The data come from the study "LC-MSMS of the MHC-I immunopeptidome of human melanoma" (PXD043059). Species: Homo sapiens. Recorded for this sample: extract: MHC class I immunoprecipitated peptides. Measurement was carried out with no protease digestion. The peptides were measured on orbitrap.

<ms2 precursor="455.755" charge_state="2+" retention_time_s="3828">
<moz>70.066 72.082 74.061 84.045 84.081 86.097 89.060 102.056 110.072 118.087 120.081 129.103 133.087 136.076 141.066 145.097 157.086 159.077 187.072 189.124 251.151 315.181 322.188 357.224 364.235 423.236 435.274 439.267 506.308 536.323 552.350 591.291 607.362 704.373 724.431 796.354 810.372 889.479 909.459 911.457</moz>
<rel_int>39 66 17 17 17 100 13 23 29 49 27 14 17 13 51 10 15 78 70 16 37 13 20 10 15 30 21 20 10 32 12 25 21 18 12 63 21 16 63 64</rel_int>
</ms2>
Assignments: {"imm. L/I": 86.10, "a2": 159.08, "b2": 187.07, "imm. V": 72.08, "y1": 118.09, "int. LH": 251.15, "int. TALH": 423.24, "imm. H": 110.07, "b6-H2O": 591.29, "imm. E": 102.06, "int. ALHL": 435.27, "int. ALH": 322.19, "y4": 439.27, "b7-H2O": 704.37, "imm. T": 74.06, "imm. E-H2O": 84.05, "y2": 189.12, "int. LHL": 364.24, "y7": 724.43, "y5": 552.35}
Best candidate: GETALHLAV 95%
Mods: none
Chemical formula: C40H67N11O13
Calculated monoisotopic mass: 909.4920 Da
Backbone bonds with an ion: 5 of 8
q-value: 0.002
Taxon: Homo sapiens
Neutral mass: 909.495 Da
Residues the ladder does not order: G1-E2, T3-A4, H6-L7